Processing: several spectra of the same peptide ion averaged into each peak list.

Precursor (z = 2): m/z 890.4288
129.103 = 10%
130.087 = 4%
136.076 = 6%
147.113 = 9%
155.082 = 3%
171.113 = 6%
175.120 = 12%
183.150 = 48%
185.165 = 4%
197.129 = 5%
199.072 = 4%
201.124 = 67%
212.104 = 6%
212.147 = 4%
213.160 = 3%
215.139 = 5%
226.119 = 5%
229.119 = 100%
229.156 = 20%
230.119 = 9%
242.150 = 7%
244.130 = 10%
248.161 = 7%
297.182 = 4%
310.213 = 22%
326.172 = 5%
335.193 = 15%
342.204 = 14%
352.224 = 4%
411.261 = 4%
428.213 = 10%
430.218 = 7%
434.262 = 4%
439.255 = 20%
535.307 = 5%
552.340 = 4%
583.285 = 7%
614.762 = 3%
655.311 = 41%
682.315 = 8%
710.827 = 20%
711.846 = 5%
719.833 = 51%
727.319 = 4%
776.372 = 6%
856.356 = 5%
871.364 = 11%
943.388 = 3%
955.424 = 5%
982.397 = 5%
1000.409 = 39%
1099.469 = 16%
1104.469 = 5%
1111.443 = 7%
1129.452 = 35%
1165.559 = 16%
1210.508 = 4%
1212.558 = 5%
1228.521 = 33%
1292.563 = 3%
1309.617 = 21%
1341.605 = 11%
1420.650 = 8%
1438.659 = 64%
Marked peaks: 147.113 (y1), 248.161 (y2), 335.193 (y3), 434.262 (y4), 535.307 (y5), 943.388 (y6), 1000.409 (y7), 1129.452 (y8), 1228.521 (y9), 614.762 (y9^2), 1341.605 (y10), 1438.659 (y11), 719.833 (y11^2), 776.372 (y12^2), 229.119 (b2), 342.204 (b3), 439.255 (b4), 552.340 (b5), 129.103 (y1-H2O), 130.087 (y1-NH3), 982.397 (y7-H2O), 1111.443 (y8-H2O), 1210.508 (y9-H2O), 1420.650 (y11-H2O), 710.827 (y11-H2O^2), 201.124 (a2), 411.261 (a4), 185.165 (internal LV-CO), 213.160 (internal LV), 310.213 (internal PLV), 230.119 (b2 isotope)
First choice: DLLPLVEGC(+305.07)TVSTK
Confidence: near certain, 99%
Mods: glutathionylation on C9
Molecular formula: C74H126N18O28S2
Monoisotopic mass: 1778.8430 Da
Taxon: Escherichia coli
Stretches of unproven order: D1-L2

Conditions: The biological source of the sample is Escherichia coli. Fragmentation: HCD.